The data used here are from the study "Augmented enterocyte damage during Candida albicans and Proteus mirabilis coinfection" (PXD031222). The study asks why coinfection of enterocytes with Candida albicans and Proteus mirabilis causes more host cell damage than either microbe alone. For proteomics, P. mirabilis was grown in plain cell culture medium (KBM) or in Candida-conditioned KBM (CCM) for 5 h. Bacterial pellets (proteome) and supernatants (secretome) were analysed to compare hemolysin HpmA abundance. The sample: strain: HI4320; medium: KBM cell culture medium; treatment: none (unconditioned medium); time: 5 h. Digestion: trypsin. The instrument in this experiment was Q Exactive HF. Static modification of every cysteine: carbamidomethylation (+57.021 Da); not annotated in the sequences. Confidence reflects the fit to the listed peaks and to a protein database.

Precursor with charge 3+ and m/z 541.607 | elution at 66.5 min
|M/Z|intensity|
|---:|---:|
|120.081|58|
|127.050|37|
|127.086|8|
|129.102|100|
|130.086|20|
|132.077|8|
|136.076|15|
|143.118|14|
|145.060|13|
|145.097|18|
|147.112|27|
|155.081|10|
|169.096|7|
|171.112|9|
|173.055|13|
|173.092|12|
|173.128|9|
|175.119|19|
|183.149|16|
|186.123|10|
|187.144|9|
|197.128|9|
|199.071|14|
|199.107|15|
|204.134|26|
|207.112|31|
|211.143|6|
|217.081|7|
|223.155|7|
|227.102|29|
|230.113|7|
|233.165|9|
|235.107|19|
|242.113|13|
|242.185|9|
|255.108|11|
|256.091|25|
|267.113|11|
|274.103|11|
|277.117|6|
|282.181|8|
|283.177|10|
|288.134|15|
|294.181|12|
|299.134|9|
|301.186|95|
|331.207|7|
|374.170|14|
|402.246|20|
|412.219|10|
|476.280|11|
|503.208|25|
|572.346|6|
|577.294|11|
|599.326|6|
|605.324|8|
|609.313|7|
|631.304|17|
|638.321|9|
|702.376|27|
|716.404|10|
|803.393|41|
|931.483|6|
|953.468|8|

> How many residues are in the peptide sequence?
15 amino acid residues.

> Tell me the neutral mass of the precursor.
Evaluating 3 × (m/z − 1.00728) gives 1621.799 Da.

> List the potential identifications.
GDTASFIKPEFEPGK, firm

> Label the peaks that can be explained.
147.112 is y1 +K, 204.134 is y2 +G, 301.186 is y3 +P, 577.294 is y5 +FE, 803.393 is y7 +PE, 931.483 is y8 +K, 173.055 is b2 +GD, 274.103 is b3 +T, 129.102 is y1-H2O, 130.086 is y1-NH3, 186.123 is y2-H2O, 283.177 is y3-H2O, 412.219 is y4-H2O, 256.091 is b3-H2O, 145.060 is a2, 374.170 is int PEF, 503.208 is int PEFE, 120.081 is immonium F
Apparently also in the isolation window: KHESGVVTDPITVTPETSLR/4 at m/z 542.29, with 175.119 is y1, 476.280 is y4, 605.324 is y5, 638.321 is b6, 702.376 is y6, 953.468 is b9